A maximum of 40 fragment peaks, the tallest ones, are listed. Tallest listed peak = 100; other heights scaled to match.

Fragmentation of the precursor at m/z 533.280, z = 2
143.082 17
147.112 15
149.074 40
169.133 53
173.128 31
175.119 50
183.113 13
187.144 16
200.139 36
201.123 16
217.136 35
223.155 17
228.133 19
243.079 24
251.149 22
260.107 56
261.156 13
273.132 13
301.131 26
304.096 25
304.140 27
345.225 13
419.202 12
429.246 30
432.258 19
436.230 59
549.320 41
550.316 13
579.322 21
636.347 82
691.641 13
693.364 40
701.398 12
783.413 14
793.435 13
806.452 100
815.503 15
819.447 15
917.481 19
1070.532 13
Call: MQLNFSGLR, confident
From protein: Uncharacterized protein (LOC782391, G3N1E7)
Location: 1-9
Organism: Bos taurus
Measured neutral mass: 1064.545 Da
Residues whose order the peaks leave open: M1-Q2, G7-L8
Peaks accounted for: 175.12 [y1] | 243.08 [b2-NH3] | 260.11 [b2] | 345.23 [y3] | 432.26 [y4] | 579.32 [y5] | 693.36 [y6] | 806.45 [y7] | 917.48 [y8-NH3]
Likely also present: NLYHSEAFSINFR (3+, m/z 533.26): 228.13 [b2] | 436.23 [y3] | 636.35 [y5] | 783.41 [y6] | 1070.53 [y9]

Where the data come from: The specimen is from Bos taurus. Frozen pituitary tissue was bead-homogenised and the protein extracted, then digested with the PreOmics iST kit. Label-free LC-MS/MS used an M-Class UPLC coupled to a Q Exactive HF-X in random order. Proteins were quantified with MaxQuant. Sample conditions: material: anterior pituitary; treatment: high plane of nutrition; time: 21 weeks of age. The protease here was trypsin. Note that fragmentation was by HCD.